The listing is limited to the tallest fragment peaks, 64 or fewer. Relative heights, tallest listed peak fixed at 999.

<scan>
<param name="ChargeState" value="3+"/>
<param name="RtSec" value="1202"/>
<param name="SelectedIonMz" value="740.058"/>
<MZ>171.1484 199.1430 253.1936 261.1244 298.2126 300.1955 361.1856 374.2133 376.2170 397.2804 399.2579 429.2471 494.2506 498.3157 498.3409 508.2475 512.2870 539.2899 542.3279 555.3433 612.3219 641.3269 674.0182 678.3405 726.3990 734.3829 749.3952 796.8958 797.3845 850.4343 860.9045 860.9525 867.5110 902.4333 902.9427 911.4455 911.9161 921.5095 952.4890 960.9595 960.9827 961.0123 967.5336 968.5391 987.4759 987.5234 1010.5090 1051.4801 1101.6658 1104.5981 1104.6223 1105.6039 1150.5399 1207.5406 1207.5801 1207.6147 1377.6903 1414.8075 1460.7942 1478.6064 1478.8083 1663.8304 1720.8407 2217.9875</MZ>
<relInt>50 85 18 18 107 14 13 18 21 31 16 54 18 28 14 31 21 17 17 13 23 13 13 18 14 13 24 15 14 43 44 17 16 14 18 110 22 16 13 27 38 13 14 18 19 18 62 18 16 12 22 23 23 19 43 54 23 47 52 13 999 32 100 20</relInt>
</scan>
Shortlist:
1. VVVVTGANTGIGYHTAAVFADR | 99%
Modifications: none
Formula: C99H156N28O30
Calculated monoisotopic mass: 2217.1542 Da
Bonds covered: 15 of 21
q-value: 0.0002
Observed mass: 2217.152 Da
Residues whose order the peaks leave open: N8-T9, G10-I11, A17-V18, A20-R22
Identified fragments: 361.19 y3, 508.25 y4, 678.34 y6, 749.40 y7, 850.43 y8, 987.52 y9, 494.25 y9^2, 1150.54 y10, 1207.58 y11, 1377.69 y13, 796.90 y15^2, 1663.83 y16, 1720.84 y17, 860.90 y17^2, 911.45 y18^2, 960.98 y19^2, 1010.51 y20^2, 674.02 y20^3, 199.14 b2, 298.21 b3, 397.28 b4, 498.34 b5, 555.34 b6, 902.43 y18-H2O^2, 902.94 y18-NH3^2, 952.49 y19-NH3^2, 726.40 b15-H2O^2, 171.15 a2, 734.38 parent-NH3^3, 300.20 int VVT, 399.26 int VVVT, 797.38 y15^2 13C

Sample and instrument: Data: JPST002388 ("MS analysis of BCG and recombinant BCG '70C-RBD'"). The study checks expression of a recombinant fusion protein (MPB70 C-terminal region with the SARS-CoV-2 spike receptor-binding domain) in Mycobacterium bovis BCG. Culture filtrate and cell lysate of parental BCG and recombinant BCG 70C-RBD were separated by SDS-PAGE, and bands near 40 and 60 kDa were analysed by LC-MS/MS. Experimental condition: organism: Mycobacterium bovis BCG; medium: Sauton medium; extract: SDS-PAGE gel band, in-gel trypsin digest. Cleaved with trypsin. These spectra were measured on TripleTOF 5600.